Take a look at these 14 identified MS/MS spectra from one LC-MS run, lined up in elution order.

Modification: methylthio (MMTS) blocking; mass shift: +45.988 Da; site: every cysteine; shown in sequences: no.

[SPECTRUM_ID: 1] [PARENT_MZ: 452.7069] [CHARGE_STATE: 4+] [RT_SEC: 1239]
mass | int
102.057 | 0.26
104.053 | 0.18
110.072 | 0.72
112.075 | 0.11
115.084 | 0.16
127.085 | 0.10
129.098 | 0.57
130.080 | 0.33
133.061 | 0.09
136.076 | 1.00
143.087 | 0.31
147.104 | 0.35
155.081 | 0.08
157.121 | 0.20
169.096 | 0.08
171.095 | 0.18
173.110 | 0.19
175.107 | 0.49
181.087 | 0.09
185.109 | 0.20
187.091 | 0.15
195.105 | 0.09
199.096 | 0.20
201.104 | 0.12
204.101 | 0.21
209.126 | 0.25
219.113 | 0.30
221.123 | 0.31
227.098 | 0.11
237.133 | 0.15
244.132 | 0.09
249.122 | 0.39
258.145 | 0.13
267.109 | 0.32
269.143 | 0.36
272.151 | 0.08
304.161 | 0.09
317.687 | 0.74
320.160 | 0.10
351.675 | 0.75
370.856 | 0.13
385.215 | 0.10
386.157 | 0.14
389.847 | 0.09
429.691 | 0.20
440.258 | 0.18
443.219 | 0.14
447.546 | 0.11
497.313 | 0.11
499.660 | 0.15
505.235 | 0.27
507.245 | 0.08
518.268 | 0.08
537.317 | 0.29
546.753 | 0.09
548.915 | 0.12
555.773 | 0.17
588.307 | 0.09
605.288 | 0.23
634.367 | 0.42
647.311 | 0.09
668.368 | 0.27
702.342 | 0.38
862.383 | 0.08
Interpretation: YMHEHPEDHDKIEK (0.90)
Precursor error: -0.6 ppm | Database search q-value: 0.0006 | Taxon: Gallus gallus | Order not fixed by the main ion series: H3-H5, E7-D8, H9-K14
Assigned peaks: 104.053 = M immonium, 110.072 = H immonium, 136.076 = Y immonium, 258.145 = y2-H2O, 370.856 = y9 3+, 385.215 = y6 2+, 505.235 = y12 3+, 507.245 = y8 2+, 548.915 = y13 3+, 555.773 = y9 2+

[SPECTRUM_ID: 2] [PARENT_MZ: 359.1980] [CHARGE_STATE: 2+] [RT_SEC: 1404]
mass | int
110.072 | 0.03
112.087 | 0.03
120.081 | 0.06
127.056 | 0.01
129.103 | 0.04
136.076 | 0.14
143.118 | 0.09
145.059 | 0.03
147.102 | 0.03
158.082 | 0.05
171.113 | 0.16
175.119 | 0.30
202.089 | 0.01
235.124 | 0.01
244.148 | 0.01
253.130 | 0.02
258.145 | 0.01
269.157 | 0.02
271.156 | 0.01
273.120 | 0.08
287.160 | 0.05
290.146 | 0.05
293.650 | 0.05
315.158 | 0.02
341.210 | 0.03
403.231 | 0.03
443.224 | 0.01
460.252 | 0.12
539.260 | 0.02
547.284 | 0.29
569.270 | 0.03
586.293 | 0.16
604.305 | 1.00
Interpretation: IGSGIDR (0.99)
Precursor error: -0.4 ppm | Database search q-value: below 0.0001 | Taxon: Gallus gallus | Order not fixed by the main ion series: none
Assigned peaks: 112.087 = R-NH3 immonium, 143.118 = a2, 145.059 = internal GS, 171.113 = b2, 175.119 = y1, 258.145 = b3, 273.120 = y2-NH3, 290.146 = y2, 293.650 = y6-H2O 2+, 403.231 = y3, 443.224 = y4-NH3, 460.252 = y4, 547.284 = y5, 586.293 = y6-H2O, 604.305 = y6

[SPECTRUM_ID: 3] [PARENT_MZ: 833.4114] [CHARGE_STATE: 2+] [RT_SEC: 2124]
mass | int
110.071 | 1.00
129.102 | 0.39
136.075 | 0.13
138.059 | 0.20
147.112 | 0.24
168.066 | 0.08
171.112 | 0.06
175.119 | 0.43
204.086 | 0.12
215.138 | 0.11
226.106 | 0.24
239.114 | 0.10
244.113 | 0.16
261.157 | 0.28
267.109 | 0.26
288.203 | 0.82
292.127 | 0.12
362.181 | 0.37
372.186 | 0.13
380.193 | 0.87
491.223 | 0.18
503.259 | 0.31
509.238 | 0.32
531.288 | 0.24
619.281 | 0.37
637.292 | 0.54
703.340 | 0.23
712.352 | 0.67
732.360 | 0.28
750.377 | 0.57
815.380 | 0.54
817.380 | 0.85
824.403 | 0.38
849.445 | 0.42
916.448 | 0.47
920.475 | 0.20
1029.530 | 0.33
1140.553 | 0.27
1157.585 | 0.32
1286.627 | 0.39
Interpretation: ELHEQLVAQDNQNK (0.99)
Precursor error: -2.1 ppm | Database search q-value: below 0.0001 | Order not fixed by the main ion series: E1-L2, Q9-D10, N11-Q12
Assigned peaks: 110.071 = H immonium, 129.102 = y1-H2O, 147.112 = y1, 171.112 = internal VA, 215.138 = a2, 239.114 = internal HE-CO, 261.157 = y2, 267.109 = internal HE, 362.181 = b3-H2O, 372.186 = y3-NH3, 380.193 = b3, 491.223 = b4-H2O, 503.259 = y4, 509.238 = b4, 619.281 = b5-H2O, 637.292 = b5, 703.340 = b12 2+, 712.352 = y12 2+, 732.360 = b6-H2O, 750.377 = b6, 817.380 = y7, 824.403 = prec-H2O 2+, 849.445 = b7, 916.448 = y8, 920.475 = b8, 1029.530 = y9, 1140.553 = y10-NH3, 1157.585 = y10, 1286.627 = y11

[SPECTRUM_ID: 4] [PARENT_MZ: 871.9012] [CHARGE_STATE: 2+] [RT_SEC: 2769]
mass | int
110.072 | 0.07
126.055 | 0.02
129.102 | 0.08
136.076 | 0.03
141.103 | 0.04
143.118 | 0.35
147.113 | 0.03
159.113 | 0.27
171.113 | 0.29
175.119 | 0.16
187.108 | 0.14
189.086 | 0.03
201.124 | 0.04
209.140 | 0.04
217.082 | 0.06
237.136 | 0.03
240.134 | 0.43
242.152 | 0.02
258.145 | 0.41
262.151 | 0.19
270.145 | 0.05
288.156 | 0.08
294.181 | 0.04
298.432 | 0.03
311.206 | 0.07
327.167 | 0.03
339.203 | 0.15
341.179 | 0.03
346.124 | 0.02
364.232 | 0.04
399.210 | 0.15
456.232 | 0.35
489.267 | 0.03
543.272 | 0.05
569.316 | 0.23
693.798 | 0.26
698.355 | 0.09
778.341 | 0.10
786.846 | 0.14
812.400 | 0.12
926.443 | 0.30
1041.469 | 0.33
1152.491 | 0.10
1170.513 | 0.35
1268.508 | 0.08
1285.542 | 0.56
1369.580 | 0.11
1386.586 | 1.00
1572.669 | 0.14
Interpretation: GISVTDEDNNELGHSR (0.99)
Precursor error: +0.6 ppm | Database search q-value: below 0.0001 | Taxon: Gallus gallus | Order not fixed by the main ion series: G1-I2
Assigned peaks: 110.072 = H immonium, 143.118 = a2, 159.113 = internal SV-CO, 171.113 = b2, 175.119 = y1, 187.108 = internal SV, 189.086 = internal TD-CO, 201.124 = internal IS, 217.082 = internal TD, 240.134 = b3-H2O, 258.145 = b3, 262.151 = y2, 270.145 = internal SVT-H2O, 288.156 = internal SVT, 339.203 = b4-H2O, 346.124 = internal TDE, 399.210 = y3, 456.232 = y4, 569.316 = y5, 693.798 = y12 2+, 698.355 = y6, 778.341 = y14-NH3 2+, 786.846 = y14 2+, 812.400 = y7, 926.443 = y8, 1041.469 = y9, 1170.513 = y10, 1268.508 = y11-NH3, 1285.542 = y11, 1386.586 = y12

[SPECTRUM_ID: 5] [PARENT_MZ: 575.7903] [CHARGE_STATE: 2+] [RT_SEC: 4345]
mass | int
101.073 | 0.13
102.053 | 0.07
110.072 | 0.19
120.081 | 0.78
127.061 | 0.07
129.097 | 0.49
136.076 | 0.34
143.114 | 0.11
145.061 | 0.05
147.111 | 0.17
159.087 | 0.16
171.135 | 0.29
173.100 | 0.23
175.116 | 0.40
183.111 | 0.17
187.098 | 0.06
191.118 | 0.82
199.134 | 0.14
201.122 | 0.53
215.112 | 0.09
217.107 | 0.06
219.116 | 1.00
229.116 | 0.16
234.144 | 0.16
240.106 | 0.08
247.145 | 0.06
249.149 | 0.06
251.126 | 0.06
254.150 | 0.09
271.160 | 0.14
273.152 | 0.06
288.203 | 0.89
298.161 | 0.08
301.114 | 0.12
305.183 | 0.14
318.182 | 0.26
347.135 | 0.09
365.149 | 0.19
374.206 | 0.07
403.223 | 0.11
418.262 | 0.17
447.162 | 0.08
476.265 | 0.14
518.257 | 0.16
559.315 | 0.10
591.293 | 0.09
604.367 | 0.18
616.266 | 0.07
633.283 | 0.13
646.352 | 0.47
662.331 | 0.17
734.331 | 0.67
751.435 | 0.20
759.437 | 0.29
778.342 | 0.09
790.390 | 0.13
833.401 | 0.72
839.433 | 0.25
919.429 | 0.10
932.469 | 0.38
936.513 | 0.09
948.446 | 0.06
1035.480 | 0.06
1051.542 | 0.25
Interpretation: AFVVTDDDIR (0.99)
Precursor error: -0.5 ppm | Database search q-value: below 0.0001 | Order not fixed by the main ion series: A1-F2, I9-R10
Assigned peaks: 120.081 = F immonium, 183.111 = internal VT-H2O, 191.118 = a2, 201.122 = internal VT, 219.116 = b2, 229.116 = internal DI, 247.145 = internal FV, 288.203 = y2, 318.182 = b3, 518.257 = y4, 633.283 = y5, 734.331 = y6, 833.401 = y7, 932.469 = y8

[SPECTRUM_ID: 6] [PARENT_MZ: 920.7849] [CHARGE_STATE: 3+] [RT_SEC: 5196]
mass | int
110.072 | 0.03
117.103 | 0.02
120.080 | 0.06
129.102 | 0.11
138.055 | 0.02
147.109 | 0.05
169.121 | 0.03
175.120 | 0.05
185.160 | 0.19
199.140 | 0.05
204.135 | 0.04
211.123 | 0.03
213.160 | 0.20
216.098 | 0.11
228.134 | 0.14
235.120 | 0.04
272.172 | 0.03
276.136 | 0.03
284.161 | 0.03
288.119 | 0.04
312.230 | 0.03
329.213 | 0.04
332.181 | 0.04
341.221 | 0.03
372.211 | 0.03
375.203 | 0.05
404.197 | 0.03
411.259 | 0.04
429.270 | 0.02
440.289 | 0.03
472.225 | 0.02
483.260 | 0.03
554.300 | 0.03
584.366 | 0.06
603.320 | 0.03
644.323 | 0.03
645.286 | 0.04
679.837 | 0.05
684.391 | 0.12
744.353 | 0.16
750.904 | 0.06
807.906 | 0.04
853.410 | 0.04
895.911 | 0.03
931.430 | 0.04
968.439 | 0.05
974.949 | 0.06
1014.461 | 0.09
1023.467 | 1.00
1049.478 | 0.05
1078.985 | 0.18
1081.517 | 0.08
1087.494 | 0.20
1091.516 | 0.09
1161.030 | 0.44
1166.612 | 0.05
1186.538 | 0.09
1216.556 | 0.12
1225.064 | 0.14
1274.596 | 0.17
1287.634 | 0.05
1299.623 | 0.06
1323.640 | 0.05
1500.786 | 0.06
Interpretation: VIVQFQPSATSDEWGTSQDGQARPR (0.99)
Precursor error: +2.4 ppm | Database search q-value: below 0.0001 | Taxon: Gallus gallus | Order not fixed by the main ion series: V1-I2, T10-D12, W14-D19, G20-R23
Assigned peaks: 120.080 = F immonium, 175.120 = y1, 213.160 = b2, 216.098 = internal SQ, 228.134 = internal VQ, 272.172 = y2, 276.136 = internal QF, 312.230 = b3, 341.221 = internal IVQ, 375.203 = internal VQF, 404.197 = internal QFQ, 440.289 = b4, 679.837 = y12 2+, 684.391 = y6, 744.353 = y13 2+, 895.911 = y16 2+, 931.430 = y17 2+, 974.949 = y18 2+, 1014.461 = y19-H2O 2+, 1023.467 = y19 2+, 1078.985 = y20-NH3 2+, 1087.494 = y20 2+, 1161.030 = y21 2+, 1216.556 = y22-NH3 2+, 1225.064 = y22 2+, 1274.596 = y23 2+

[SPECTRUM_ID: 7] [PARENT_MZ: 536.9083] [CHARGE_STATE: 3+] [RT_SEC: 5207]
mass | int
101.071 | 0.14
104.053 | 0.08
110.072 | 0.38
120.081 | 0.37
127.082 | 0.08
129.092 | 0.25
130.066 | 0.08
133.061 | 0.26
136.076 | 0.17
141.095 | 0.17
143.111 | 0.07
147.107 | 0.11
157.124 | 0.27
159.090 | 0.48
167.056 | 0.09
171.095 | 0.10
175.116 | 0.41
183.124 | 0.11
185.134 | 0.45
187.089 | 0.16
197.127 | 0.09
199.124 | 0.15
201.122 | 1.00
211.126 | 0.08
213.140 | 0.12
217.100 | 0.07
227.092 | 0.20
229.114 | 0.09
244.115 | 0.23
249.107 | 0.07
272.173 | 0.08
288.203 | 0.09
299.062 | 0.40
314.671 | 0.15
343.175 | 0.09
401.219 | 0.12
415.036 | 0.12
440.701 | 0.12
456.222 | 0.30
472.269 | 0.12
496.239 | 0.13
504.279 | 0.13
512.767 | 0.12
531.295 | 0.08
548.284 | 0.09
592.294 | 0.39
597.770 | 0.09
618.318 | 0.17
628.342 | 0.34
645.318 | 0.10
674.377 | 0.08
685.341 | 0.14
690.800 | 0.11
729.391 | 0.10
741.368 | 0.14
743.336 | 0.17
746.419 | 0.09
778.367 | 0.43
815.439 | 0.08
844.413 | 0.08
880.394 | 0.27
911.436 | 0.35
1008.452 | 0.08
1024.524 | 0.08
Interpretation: DIGEWQHEEFYR (0.99)
Precursor error: +1.6 ppm | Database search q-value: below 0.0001 | Order not fixed by the main ion series: D1-I2, G3-E4, E8-Y11
Assigned peaks: 101.071 = Q immonium, 110.072 = H immonium, 120.081 = F immonium, 136.076 = Y immonium, 159.090 = W immonium, 175.116 = y1, 201.122 = a2, 440.701 = y6 2+, 597.770 = y8 2+, 690.800 = y10 2+, 743.336 = y5, 880.394 = y6, 1008.452 = y7
Likely also present: DQQLVLPEHFPER (3+, m/z 536.61): 548.284 = y4, 685.341 = y5, 911.436 = y7, 1024.524 = y8

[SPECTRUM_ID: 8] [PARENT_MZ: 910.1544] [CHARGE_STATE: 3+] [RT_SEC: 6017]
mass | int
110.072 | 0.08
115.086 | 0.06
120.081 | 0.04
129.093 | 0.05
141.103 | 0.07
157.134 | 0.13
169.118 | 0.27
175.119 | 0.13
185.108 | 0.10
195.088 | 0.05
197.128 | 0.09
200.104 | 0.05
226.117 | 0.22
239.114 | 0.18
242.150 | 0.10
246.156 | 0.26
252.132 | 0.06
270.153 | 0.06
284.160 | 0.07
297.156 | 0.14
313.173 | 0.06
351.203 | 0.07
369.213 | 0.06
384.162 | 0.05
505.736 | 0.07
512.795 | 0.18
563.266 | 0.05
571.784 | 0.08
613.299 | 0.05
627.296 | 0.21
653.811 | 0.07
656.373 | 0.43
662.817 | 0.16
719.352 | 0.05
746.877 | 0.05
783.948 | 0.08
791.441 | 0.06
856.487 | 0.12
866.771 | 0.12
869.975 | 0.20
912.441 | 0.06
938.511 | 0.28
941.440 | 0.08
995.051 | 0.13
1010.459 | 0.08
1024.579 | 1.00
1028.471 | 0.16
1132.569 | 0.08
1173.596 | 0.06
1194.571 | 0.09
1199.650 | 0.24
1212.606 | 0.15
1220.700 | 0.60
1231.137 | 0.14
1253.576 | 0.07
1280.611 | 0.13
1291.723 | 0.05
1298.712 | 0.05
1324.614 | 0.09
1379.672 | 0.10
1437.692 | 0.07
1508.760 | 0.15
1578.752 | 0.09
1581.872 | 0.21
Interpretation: AIPTVNHSGTFSPQAPVPATVPVVDAR (0.90)
Precursor error: +2.5 ppm | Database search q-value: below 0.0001 | Taxon: Gallus gallus | Order not fixed by the main ion series: A1-T4, V5-S12, P13-Q14, P16-V17, P18-A19, T20-V21, P22-D25
Assigned peaks: 110.072 = H immonium, 120.081 = F immonium, 157.134 = a2, 175.119 = y1, 197.128 = internal PV, 200.104 = internal QA, 226.117 = internal PQ, 246.156 = y2, 297.156 = internal PQA, 369.213 = y7-H2O 2+, 512.795 = y10 2+, 656.373 = y6, 719.352 = b14 2+, 856.487 = y8, 1024.579 = y10, 1173.596 = y23 2+, 1194.571 = b12-H2O, 1212.606 = b12, 1220.700 = y12, 1291.723 = y13, 1437.692 = b14, 1508.760 = b15

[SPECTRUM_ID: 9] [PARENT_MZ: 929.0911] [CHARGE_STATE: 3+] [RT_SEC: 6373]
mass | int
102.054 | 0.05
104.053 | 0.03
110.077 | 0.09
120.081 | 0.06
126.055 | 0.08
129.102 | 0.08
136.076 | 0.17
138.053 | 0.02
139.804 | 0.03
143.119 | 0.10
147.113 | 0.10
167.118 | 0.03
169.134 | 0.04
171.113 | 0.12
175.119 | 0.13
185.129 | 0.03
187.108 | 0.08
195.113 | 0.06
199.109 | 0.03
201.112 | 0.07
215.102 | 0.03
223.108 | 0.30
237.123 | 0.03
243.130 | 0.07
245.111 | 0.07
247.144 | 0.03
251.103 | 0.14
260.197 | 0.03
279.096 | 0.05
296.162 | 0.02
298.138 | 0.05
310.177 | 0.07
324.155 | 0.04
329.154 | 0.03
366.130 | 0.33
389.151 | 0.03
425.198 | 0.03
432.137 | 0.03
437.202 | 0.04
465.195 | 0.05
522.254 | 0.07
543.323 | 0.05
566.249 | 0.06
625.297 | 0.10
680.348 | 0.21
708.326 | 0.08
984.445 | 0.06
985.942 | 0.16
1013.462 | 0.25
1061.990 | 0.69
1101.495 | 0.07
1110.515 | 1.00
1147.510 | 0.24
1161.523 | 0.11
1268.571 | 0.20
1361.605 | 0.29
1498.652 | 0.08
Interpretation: SYDVTPPPITESHPYYEEIYNDR (0.99)
Precursor error: -1.4 ppm | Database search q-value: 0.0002 | Order not fixed by the main ion series: S1-Y2, P8-S12, P14-Y15, Y16-E18, I19-D22
Assigned peaks: 102.054 = E immonium, 136.076 = Y immonium, 167.118 = internal PP-CO, 171.113 = internal TP-CO, 175.119 = y1, 187.108 = internal DV-CO, 195.113 = internal PP, 199.109 = internal TP, 215.102 = internal DV, 223.108 = a2, 251.103 = b2, 279.096 = internal YD, 296.162 = internal TPP, 366.130 = b3, 437.202 = a4, 465.195 = b4, 566.249 = b5, 680.348 = y5, 1013.462 = y16 2+, 1061.990 = y17 2+, 1101.495 = y8, 1110.515 = y18 2+, 1361.605 = y10, 1498.652 = y11

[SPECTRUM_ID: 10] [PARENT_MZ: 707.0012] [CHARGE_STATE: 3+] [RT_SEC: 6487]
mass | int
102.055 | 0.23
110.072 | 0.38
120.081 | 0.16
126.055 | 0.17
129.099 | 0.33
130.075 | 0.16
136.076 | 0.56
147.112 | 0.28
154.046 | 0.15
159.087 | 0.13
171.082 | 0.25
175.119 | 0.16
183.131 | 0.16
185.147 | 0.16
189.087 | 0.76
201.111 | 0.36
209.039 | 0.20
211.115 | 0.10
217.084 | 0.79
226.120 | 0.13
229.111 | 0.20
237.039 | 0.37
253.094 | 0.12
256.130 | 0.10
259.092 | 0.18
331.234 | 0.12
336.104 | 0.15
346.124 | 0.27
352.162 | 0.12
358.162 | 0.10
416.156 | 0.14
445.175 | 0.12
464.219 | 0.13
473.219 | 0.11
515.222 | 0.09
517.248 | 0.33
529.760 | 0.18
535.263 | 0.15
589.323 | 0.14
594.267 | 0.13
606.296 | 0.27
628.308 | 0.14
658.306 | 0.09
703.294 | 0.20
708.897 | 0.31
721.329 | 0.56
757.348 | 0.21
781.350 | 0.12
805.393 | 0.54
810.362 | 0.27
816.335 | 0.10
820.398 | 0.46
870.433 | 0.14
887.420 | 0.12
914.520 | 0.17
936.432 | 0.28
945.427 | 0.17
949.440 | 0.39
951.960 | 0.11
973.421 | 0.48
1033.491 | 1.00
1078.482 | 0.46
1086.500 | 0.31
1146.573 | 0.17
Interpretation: SEELVDHYLPMTDEELAK (0.99)
Precursor error: -0.4 ppm | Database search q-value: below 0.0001 | Taxon: Gallus gallus | Order not fixed by the main ion series: S1-E2, L4-V5, D6-H7, T12-D13, L16-A17
Assigned peaks: 102.055 = E immonium, 110.072 = H immonium, 136.076 = Y immonium, 147.112 = y1, 189.087 = a2, 217.084 = b2, 253.094 = internal DH, 259.092 = internal EE, 331.234 = y3, 346.124 = b3, 352.162 = internal VDH, 416.156 = internal DHY, 445.175 = internal PMTD, 515.222 = internal VDHY, 517.248 = y9 2+, 589.323 = y5, 781.350 = y13 2+, 805.393 = y7, 810.362 = b7, 936.432 = y8, 945.427 = a8, 951.960 = y16 2+, 973.421 = b8, 1033.491 = y9, 1086.500 = b9, 1146.573 = y10

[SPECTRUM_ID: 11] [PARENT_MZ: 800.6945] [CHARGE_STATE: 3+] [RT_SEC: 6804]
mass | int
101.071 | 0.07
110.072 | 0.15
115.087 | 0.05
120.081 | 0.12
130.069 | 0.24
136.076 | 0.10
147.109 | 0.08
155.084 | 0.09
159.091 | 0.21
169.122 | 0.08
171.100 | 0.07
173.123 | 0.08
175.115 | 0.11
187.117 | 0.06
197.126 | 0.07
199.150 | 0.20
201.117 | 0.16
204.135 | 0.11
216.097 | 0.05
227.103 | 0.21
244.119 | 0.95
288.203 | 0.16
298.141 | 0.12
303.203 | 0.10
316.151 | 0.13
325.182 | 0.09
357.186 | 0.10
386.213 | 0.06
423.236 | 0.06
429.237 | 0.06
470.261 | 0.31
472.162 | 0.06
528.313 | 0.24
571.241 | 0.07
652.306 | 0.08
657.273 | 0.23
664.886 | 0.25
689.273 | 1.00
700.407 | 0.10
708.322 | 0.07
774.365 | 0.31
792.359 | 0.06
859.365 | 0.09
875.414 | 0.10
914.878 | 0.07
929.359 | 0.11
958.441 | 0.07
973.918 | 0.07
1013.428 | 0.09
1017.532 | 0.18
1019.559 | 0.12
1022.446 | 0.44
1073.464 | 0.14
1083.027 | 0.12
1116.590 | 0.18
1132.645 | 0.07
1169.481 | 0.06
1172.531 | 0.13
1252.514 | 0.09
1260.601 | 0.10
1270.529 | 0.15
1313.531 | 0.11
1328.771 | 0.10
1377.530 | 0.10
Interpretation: WGIPTQGCNHGSQLTPCPQVGK (0.90)
Precursor error: -1.1 ppm | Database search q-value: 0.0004 | Taxon: Gallus gallus | Order not fixed by the main ion series: W1-I3, T5-Q6, G7-H10, G11-L14, P16-C17, P18-Q19, G21-K22
Assigned peaks: 101.071 = Q immonium, 110.072 = H immonium, 159.091 = W immonium, 204.135 = y2, 303.203 = y3, 357.186 = b3, 528.313 = y5, 774.365 = y7, 859.365 = y16 2+, 875.414 = y8, 914.878 = y17-NH3 2+, 973.918 = y18 2+, 1013.428 = y19-H2O 2+, 1022.446 = y19 2+, 1260.601 = y12

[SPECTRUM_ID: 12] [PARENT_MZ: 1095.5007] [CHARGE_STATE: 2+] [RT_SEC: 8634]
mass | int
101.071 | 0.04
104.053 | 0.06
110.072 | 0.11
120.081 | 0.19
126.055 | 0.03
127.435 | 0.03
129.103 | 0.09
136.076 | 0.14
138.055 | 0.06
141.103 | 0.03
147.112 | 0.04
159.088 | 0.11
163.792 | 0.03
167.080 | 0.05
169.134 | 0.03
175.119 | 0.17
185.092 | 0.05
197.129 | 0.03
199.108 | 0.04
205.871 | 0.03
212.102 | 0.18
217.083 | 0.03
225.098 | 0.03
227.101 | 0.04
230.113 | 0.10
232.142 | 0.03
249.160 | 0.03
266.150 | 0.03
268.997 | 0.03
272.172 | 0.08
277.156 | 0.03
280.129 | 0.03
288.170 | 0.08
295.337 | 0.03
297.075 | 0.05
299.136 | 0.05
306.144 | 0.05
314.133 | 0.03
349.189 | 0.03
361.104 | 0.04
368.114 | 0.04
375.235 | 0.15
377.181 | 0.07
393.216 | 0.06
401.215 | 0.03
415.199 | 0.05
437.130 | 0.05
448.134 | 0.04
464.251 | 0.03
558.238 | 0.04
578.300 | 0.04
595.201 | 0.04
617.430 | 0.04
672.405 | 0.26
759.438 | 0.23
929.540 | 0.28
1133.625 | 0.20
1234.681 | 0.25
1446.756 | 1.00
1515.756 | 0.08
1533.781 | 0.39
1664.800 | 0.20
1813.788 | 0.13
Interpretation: ASAFCMSPDTGFGLSPTVSLR (0.99)
Precursor error: -4.0 ppm | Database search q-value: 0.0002 | Order not fixed by the main ion series: A1-A3, C5-M6, P8-D9, G11-F12, G13-L14, P16-V18, S19-L20
Assigned peaks: 104.053 = M immonium, 120.081 = F immonium, 167.080 = internal SP-H2O, 175.119 = y1, 185.092 = internal SP, 199.108 = internal PT, 212.102 = b3-H2O, 217.083 = internal DT, 230.113 = b3, 297.075 = internal FC, 306.144 = internal SAF, 314.133 = internal PDT, 349.189 = a4, 375.235 = y3, 377.181 = b4, 672.405 = y6, 759.438 = y7, 929.540 = y9, 1133.625 = y11, 1234.681 = y12, 1446.756 = y14, 1533.781 = y15

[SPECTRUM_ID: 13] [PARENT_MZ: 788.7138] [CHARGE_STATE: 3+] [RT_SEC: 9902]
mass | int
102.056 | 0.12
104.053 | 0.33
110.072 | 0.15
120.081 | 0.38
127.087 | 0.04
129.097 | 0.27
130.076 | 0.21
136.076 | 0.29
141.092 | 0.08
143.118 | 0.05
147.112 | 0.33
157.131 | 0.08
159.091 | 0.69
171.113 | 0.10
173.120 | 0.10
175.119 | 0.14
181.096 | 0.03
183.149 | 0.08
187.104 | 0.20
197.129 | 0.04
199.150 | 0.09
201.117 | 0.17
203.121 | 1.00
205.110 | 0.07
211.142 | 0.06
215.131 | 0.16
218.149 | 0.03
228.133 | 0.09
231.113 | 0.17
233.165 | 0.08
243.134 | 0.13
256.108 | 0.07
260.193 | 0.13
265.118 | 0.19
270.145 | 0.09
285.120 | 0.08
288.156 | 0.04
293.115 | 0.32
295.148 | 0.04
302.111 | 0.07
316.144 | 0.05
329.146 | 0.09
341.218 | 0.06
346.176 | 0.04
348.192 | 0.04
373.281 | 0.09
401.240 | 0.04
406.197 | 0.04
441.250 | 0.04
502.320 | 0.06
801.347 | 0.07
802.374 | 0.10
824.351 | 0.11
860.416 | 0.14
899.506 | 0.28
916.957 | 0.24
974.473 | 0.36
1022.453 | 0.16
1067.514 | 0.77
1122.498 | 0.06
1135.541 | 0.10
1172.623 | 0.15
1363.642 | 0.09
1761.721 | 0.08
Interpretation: MVWDLDRPLEEDCTLELLK (0.90)
Precursor error: -0.7 ppm | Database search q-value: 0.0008 | Order not fixed by the main ion series: M1-V2, D6-L15
Assigned peaks: 102.056 = E immonium, 104.053 = M immonium, 147.112 = y1, 159.091 = W immonium, 183.149 = internal PL-CO, 203.121 = a2, 211.142 = internal PL, 231.113 = b2, 243.134 = internal LE, 260.193 = y2, 302.111 = internal WD, 373.281 = y3, 502.320 = y4, 860.416 = y14 2+, 916.957 = y15 2+, 974.473 = y16 2+, 1067.514 = y17 2+

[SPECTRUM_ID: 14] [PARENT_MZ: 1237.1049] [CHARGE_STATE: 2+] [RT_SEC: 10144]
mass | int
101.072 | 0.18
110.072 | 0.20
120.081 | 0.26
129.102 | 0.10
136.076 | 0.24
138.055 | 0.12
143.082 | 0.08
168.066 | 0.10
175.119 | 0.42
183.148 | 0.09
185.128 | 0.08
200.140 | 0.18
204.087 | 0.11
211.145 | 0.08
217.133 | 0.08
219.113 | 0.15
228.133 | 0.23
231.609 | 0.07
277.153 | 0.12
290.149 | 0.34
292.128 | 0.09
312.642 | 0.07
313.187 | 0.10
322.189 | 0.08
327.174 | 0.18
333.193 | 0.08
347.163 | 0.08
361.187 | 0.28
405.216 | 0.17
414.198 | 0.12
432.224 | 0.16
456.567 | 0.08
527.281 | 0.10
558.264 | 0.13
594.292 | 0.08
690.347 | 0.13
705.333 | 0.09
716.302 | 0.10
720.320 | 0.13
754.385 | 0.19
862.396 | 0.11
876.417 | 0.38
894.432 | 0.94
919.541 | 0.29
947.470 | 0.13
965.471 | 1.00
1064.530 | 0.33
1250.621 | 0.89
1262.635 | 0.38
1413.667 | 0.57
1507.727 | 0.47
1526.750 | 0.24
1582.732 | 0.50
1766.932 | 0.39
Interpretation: NLLDAYQELYWVAPSSYLGDR (0.99)
Precursor error: -0.4 ppm | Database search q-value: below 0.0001 | Taxon: Gallus gallus | Order not fixed by the main ion series: N1-L2, L3-A5, Q7-E8, P14-L18
Assigned peaks: 101.072 = Q immonium, 136.076 = Y immonium, 175.119 = y1, 200.140 = a2, 228.133 = b2, 277.153 = internal LY, 290.149 = y2, 292.128 = internal YQ, 347.163 = y3, 527.281 = b5, 690.347 = b6, 876.417 = y8-H2O, 894.432 = y8, 947.470 = y9-H2O, 965.471 = y9, 1064.530 = y10, 1250.621 = y11, 1413.667 = y12, 1526.750 = y13

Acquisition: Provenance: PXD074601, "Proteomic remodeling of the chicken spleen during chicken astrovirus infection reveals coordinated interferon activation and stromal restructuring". In terms of species, the sample is from Gallus gallus. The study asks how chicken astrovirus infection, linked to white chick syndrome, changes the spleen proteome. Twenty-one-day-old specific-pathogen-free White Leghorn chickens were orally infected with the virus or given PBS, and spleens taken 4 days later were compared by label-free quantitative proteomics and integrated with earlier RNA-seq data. Spleen homogenized in SDS buffer, FASP digestion with trypsin/LysC after TCEP reduction and MMTS alkylation; nanoAcquity UPLC RP-18 160 min gradient, Q Exactive, data-dependent top-12 MS/MS, label-free quantification. The peptides come from proteins digested with trypsin. Note that the instrument was Q Exactive.